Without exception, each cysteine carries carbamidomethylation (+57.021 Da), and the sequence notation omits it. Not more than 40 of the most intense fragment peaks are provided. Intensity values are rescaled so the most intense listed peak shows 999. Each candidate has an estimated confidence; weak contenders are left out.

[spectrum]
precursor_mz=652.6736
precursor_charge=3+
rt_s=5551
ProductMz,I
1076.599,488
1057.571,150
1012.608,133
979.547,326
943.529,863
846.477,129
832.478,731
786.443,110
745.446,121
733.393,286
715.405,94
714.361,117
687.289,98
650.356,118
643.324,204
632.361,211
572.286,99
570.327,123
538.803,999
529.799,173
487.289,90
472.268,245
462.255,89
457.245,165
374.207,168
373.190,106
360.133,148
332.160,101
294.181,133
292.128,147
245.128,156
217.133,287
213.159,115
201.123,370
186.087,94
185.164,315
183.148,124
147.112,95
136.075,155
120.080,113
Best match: LVCAQAANANPLYLYFK [near certain, 99%]
Theoretical neutral mass: 1954.9975 Da
Explained intensity: 45%
Cleavages seen: 13 of 16
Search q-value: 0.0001
Stretches of unproven order: L1-V2, A4-Q5, N8-A9
Fragment matches:
| m/z | ion |
|---|---|
| 120.080 | immonium F |
| 136.075 | immonium Y |
| 147.112 | y1 |
| 185.164 | a2 |
| 213.159 | b2 |
| 294.181 | y2 |
| 360.133 | internal CAQ |
| 373.190 | b3 |
| 374.207 | internal PLY |
| 457.245 | y3 |
| 472.268 | y7(2+) |
| 487.289 | internal PLYL |
| 570.327 | y4 |
| 572.286 | b5 |
| 643.324 | b6 |
| 650.356 | internal PLYLY |
| 714.361 | b7 |
| 733.393 | y5 |
| 846.477 | y6 |
| 943.529 | y7 |
| 1057.571 | y8 |
Probably co-isolated: DIPFSIAVISDK [z=2] - y4 462.255, y6 632.361, y7 745.446, y8 832.478, y9 979.547, y10 1076.599

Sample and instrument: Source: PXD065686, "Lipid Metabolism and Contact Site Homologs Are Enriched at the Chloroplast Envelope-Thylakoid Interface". Sample origin: Lathyrus oleraceus. Experimental condition: material: chloroplast membrane fraction; extract: sucrose gradient membrane fraction, in-gel tryptic digest. The proteins were cleaved with trypsin. Which instrument? Orbitrap Eclipse.